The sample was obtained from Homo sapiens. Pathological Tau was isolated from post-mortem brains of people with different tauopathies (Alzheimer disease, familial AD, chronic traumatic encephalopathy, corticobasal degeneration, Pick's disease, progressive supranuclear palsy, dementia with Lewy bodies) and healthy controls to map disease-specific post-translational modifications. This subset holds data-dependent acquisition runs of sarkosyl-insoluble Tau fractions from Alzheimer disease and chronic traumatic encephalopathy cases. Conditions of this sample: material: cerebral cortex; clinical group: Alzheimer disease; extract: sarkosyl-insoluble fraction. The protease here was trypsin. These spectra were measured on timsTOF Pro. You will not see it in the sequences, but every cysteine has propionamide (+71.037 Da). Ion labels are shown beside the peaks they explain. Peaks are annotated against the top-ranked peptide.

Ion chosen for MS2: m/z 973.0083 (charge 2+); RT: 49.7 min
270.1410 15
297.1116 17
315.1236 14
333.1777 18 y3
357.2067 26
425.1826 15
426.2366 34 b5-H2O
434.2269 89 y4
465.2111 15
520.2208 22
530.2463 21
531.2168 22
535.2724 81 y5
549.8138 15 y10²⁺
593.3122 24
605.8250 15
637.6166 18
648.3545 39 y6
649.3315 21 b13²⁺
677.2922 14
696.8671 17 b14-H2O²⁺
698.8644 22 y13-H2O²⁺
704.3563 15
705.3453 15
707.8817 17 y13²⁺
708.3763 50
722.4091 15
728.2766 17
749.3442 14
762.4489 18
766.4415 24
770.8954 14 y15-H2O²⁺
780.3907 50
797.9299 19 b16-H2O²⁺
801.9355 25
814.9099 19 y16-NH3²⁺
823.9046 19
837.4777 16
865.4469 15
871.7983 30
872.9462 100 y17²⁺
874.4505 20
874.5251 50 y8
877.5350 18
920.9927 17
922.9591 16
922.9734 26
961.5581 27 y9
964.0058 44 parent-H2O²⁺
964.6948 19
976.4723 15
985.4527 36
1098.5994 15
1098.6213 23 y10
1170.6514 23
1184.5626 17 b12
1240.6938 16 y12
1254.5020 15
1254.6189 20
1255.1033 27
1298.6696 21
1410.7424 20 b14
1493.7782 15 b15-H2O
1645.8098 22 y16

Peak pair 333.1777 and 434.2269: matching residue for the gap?
Gap of 101.0492 observed, consistent with residue mass 101.0477 for threonine (T).

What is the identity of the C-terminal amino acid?
Lysine, symbol K.

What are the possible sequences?
#1 TVVSGSCAAHSLLITTEGK (99%)

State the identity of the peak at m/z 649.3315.
At m/z 649.3315 the ion is b13²⁺, which denotes the first 13 residues (TVVSGSCAAHSLL), charge 2+.

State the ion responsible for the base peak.
m/z 872.9462 is y17²⁺: the last 17 residues (VSGSCAAHSLLITTEGK), charge 2+.